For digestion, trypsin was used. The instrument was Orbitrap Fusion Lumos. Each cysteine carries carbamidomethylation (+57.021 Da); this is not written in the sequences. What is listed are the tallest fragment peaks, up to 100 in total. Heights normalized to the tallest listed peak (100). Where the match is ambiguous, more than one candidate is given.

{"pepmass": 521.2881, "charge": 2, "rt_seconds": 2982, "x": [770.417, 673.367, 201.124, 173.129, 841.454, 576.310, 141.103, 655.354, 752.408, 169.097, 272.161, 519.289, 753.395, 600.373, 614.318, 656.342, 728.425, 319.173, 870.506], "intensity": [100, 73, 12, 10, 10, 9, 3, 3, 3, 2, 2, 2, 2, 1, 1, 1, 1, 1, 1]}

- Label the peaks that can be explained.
  y3 (319.173) | y5 (519.289) | y6 (576.310) | y7 (673.367) | y8 (770.417) | y9 (841.454) | b2 (201.124) | b3 (272.161) | y7-H2O (655.354) | y7-NH3 (656.342) | y8-H2O (752.408) | y8-NH3 (753.395) | a2 (173.129) | AP-CO internal (141.103) | AP internal (169.097)

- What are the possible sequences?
  SLAPPGSISGR
P(correct): 99%

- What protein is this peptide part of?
  Uncharacterized protein (g.37845, A0A1B6EKL5, Cuerna arida), residues 240 to 250.

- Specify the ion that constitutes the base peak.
  The annotation at m/z 770.417 is y8, which stands for the last 8 residues (PPGSISGR), charge 1+.

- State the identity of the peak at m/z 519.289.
  m/z 519.289 is labelled y5, which refers to the last 5 residues (SISGR), charge 1+.